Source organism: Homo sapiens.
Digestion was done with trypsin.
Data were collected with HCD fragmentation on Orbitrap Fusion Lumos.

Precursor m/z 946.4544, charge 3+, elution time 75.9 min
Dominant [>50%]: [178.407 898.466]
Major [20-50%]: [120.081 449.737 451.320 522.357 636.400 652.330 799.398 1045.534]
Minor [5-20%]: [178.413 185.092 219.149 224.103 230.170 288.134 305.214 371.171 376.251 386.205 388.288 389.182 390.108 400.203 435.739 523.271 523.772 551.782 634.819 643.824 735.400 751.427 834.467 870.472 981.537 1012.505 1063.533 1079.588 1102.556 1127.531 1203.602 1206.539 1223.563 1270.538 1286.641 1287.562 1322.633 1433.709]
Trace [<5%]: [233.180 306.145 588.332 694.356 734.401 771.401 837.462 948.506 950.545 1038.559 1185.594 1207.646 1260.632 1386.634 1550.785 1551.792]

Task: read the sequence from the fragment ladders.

The precursor's neutral mass is 2836.341 Da, given m/z 946.4544 and charge 3+.

Stepping through the y ions from the C-terminus, beginning from water plus a proton (19.018):
y1 451.320: +432.302 = K(+304.21)
y2 522.357: +71.037 = A
y3 636.400: +114.043 = N
y4 751.427: +115.027 = D
y6 1012.505: +261.078 = a gap that fits C(+57.02) + T, or M(+15.99) + N (order open)
y7 1127.531: +115.026 = D
y8 1287.562: +160.031 = C(+57.02)
y9 1386.634: +99.072 = V
Whole peptide (MH+) minus the last y ion: 1450.71 = an unassigned stretch

We read the b series from the N-terminus, starting from a proton (1.007):
b1 376.251: +375.244 = A with the terminal +304.21
b3 652.330: +276.079 = a gap that fits E + M(+15.99) (order open)
b4 799.398: +147.068 = F
b5 898.466: +99.068 = V
b6 1045.534: +147.068 = F
b7 1102.556: +57.022 = G
b8 1203.602: +101.046 = T
b(n) 1550.785: +347.183 = an unassigned stretch

Joining the ladders at b 1203.602 and y 1386.634: 248.12 = a gap that fits F + T (order open)

Together the steps give [TMTpro]-A<276.079>FVFGT<248.12>VC[Carbamidomethyl]D<261.078>DNAK[TMTpro], with each open stretch written as its mass.

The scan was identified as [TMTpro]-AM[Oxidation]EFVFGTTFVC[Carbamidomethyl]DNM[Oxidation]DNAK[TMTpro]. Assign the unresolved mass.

M[Oxidation]E weighs 276.078, for the gap of 276.079.
TF weighs 248.116, for the gap of 248.12.
NM[Oxidation] weighs 261.078, for the gap of 261.078.
Total: 2836.337 Da calculated, 2836.341 Da from the precursor.

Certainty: confident, 99%
Matched peaks: 120.08 = imm. F; 288.13 = internal FGT-H2O; 305.21 = cleaved tag; 306.15 = internal FGT; 376.25 = b1; 390.11 = internal C[Carbamidomethyl]DN; 449.74 = y5^2; 451.32 = y1; 522.36 = y2; 588.33 = b3-CH4SO; 636.40 = y3; 652.33 = b3; 734.40 = y4-NH3; 735.40 = b4-CH4SO; 751.43 = y4; 771.40 = a4; 799.40 = b4; 834.47 = y5-CH4SO; 870.47 = a5; 898.47 = b5; 948.51 = y6-CH4SO; 981.54 = b6-CH4SO; 1012.51 = y6; 1038.56 = b7-CH4SO; 1045.53 = b6; 1063.53 = y7-CH4SO; 1102.56 = b7; 1127.53 = y7; 1185.59 = b8-H2O; 1203.60 = b8; 1223.56 = y8-CH4SO; 1270.54 = y8-NH3; 1286.64 = b9-H2O; 1287.56 = y8; 1322.63 = y9-CH4SO; 1386.63 = y9; 1433.71 = b10-H2O; 1550.79 = b11; 1551.79 = b11 M+1